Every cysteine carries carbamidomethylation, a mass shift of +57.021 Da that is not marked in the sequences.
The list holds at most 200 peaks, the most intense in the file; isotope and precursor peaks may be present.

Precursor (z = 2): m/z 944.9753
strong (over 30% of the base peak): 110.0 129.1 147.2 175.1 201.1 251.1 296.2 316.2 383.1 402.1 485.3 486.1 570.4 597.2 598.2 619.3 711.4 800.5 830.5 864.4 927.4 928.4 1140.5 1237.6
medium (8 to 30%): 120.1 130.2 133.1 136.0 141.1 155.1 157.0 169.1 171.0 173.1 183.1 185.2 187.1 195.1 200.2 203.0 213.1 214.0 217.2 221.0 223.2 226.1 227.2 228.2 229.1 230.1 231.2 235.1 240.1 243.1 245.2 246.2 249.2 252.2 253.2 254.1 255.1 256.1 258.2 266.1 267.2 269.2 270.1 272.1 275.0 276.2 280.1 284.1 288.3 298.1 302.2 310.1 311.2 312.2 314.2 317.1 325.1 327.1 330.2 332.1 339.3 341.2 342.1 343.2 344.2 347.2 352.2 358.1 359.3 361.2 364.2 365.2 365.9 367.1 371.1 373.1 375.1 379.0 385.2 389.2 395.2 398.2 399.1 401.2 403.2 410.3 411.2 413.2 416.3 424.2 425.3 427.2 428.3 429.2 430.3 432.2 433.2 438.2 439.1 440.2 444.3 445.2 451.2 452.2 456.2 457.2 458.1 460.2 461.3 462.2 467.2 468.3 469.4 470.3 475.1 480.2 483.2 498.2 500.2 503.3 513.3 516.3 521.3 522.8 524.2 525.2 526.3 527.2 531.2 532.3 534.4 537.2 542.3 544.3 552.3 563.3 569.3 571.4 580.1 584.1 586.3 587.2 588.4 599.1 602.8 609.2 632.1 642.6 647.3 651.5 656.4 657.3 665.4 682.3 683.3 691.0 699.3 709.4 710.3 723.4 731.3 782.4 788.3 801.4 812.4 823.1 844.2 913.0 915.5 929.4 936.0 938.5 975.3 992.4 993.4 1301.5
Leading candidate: LSLNCPPDKPLQM(ox)GFR
P(correct): 0.99
Modifications: oxidation on M13
Bond coverage: 9 of 15
Order not fixed by the main ion series: L1-S2, P10-Q12, M13-F15
Interpreted peaks: imm(F) 120.1 | a(2)+ 173.1 | y(1)+ 175.1 | b(2)-H2O+ 183.1 | b(2)+ 201.1 | b(3)-H2O+ 296.2 | b(3)+ 314.2 | b(4)-H2O+ 410.3 | b(4)-NH3+ 411.2 | b(4)+ 428.3 | y(4)+ 526.3 | b(5)-H2O+ 570.4 | b(5)-H2O+ 13C 571.4 | b(7)+ 782.4 | y(7)+ 864.4 | precursor-H2O++ 936.0 | y(8)+ 992.4 | y(8)+ 13C 993.4 | y(11)+ 1301.5

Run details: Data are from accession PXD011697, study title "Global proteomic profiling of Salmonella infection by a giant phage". Sampled organism(s): Salmonella phage SPN3US. Sample details: material: cells; medium: M9CA medium with glucose. Protease used: trypsin. Analysis was carried out on Orbitrap Fusion Lumos. Expect fragment mass errors of up to 0.5 m/z.